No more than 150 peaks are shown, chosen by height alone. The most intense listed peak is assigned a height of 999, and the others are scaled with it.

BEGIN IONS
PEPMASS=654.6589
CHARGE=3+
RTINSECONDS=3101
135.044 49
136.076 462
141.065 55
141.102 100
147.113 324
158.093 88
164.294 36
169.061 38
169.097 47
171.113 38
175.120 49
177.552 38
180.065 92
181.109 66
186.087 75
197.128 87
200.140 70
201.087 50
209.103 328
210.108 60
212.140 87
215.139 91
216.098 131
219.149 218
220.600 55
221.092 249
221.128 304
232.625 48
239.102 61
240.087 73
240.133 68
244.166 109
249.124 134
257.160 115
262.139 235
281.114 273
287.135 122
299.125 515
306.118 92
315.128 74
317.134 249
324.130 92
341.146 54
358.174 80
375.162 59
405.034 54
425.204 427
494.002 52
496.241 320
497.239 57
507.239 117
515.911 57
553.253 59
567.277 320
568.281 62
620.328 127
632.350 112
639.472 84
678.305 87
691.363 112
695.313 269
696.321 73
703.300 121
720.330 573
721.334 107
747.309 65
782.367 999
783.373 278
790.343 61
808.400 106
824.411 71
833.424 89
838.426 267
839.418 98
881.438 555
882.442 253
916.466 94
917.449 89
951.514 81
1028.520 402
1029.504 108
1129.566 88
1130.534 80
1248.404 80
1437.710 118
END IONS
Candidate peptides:
1. [Carbamidomethyl]-AKYDANITFVSQAAYDK: 0.60
2. AK[Carbamidomethyl]YDANITFVSQAAYDK: 0.10
The peaks do not settle the modification site.
Peaks accounted for (top candidate):
136.08  immonium Y
147.11  y1
158.09  internal-AN-CO
186.09  internal-AN
197.13  internal-IT-H2O
215.14  internal-IT
216.10  internal-SQ
221.13  internal-TF-CO
240.13  b2-NH3
249.12  internal-TF
257.16  b2
262.14  y2
287.14  internal-SQA
358.17  internal-SQAA
425.20  y3
496.24  y4
567.28  y5
568.28  y5 isotope
678.31  y6-NH3
703.30  b6-NH3
720.33  b6
721.33  b6 isotope
782.37  y7
783.37  y7 isotope
881.44  y8
882.44  y8 isotope
917.45  y16++

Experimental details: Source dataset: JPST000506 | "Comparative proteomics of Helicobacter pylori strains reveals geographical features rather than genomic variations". Sample conditions: organism: Helicobacter pylori. Digested with trypsin.